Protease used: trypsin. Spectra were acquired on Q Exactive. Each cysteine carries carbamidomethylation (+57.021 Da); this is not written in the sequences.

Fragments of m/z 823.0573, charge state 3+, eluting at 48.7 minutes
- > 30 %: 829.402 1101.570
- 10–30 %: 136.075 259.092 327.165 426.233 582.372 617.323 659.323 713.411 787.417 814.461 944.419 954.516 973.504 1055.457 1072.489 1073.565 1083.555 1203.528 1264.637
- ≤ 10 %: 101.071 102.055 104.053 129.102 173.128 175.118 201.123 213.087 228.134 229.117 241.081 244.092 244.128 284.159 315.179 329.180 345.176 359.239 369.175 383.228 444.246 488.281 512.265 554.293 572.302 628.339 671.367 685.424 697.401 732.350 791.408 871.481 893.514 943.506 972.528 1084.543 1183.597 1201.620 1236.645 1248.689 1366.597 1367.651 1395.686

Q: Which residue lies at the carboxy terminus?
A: R (arginine).

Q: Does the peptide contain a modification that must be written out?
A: The answer is no.

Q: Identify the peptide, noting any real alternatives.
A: RILAQMTGTEYMQDPDEEALR
Chance of being right: 99%
Other candidates: n/a

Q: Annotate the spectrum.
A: 829.402 = y7; 1101.570 = b10; 136.075 = imm Y; 1264.637 = b11; 617.323 = y5; 1203.528 = y10; 1072.489 = y9; 1083.555 = b10-H2O; 713.411 = b6; 582.372 = b5; 954.516 = b9-H2O; 259.092 = internal EE; 814.461 = b7; 1055.457 = y9-NH3; 175.118 = y1; 104.053 = imm M; 871.481 = b8; 732.350 = y6; 972.528 = b9; 359.239 = y3; 488.281 = y4; 1236.645 = a11; 241.081 = internal EE-H2O; 102.055 = imm E; 1366.597 = y11; 244.092 = internal QD; 101.071 = imm Q; 213.087 = internal DP; 1084.543 = b10-NH3

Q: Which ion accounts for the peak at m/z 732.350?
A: m/z 732.350 = y6; the last 6 residues (DEEALR), charge 1+.

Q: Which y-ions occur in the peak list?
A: y1, y3, y4, y5, y6, y7, y9, y10 and y11.

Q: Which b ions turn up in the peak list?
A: b5, b6, b7, b8, b9, b10 and b11.

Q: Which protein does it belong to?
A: LIM domain-binding protein 3 (Ldb3, Q9JKS4), residues 273 to 293.